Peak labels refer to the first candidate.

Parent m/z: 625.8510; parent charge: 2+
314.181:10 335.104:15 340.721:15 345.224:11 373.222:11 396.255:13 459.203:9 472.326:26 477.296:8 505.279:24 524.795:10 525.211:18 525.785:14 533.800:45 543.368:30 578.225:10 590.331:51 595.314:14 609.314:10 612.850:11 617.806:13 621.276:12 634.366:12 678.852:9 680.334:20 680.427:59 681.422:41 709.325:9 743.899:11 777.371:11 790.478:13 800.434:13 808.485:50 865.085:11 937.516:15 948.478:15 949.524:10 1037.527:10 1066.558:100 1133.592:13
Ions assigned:
mz,ion
472.33,y4
543.37,y5
590.33,y10^2
680.43,y6
808.49,y7
937.52,y8
1066.56,y9
Plausible peptides: {"AIEEQHAALLR": "99%"}
Monoisotopic mass: 1249.6779 Da
Intensity explained: 41%
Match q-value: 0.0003
Observed mass: 1249.687 Da

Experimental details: The digestion used trypsin.